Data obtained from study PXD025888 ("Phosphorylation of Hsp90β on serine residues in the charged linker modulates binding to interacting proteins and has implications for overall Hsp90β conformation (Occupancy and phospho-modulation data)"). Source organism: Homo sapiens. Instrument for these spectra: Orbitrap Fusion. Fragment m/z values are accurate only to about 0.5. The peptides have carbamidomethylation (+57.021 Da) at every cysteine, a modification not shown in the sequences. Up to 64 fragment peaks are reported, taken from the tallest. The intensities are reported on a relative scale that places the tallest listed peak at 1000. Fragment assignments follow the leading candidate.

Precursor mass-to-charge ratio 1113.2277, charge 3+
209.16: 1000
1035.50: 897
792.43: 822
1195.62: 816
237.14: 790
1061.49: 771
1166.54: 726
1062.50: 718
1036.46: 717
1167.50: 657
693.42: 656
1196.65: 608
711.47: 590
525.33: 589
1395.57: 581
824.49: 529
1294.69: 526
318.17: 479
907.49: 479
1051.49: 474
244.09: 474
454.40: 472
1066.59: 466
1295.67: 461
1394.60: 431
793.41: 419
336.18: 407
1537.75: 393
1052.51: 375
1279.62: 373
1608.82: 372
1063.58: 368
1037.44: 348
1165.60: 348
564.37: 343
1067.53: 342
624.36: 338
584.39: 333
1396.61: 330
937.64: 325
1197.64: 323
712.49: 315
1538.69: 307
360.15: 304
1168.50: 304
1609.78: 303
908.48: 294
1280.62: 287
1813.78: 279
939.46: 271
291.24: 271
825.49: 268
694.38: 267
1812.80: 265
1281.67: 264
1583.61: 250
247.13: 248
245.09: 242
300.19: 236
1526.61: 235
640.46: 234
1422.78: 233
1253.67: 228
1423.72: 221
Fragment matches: 291.24 is y2 +K(+8)K(+8) | 525.33 is y4 +AY | 624.36 is y5 +V | 711.47 is y6 +S | 824.49 is y7 +L | 937.64 is y8 +I | 1066.59 is y9 +E | 1195.62 is y10 +E | 1294.69 is y11 +V | 1422.78 is y12 +Q | 1537.75 is y13 +D | 1608.82 is y14 +A | 1812.80 is y16 +GF | 237.14 is b2 +HV | 336.18 is b3 +V | 564.37 is b5 +LD | 693.42 is b6 +E | 792.43 is b7 +V | 907.49 is b8 +D | 1035.50 is b9 +Q | 1166.54 is b10 +M | 1279.62 is b11 +L | 640.46 is b11^2 | 1394.60 is b12 +D | 318.17 is b3-H2O | 209.16 is a2 | 454.40 is y3 or b8^2 | 1583.61 is b28-H2O^2 or b28-NH3^2 | 712.49 is y6+i | 793.41 is b7+i | 825.49 is y7+i | 908.48 is b8+i | 1036.46 is b9+i | 1067.53 is y9+i | 1167.50 is b10+i | 1196.65 is y10+i | 1280.62 is b11+i | 1295.67 is y11+i | 1423.72 is y12+i | 1538.69 is y13+i | 1609.78 is y14+i | 1813.78 is y16+i
Match: HVVLDEVDQMLDMGFADQVEEILSVAYK(+8)K(+8) 0.99
Modifications: a heavy SILAC label on K28 and a heavy SILAC label on K29; Matched intensity: 71%; Backbone bonds with an ion: 23 of 28; Protein match: Nucleolar RNA helicase 2 (DDX21, Q9NR30); Residues the ladder does not order: H1-V2, L4-D5, G14-F15, A26-Y27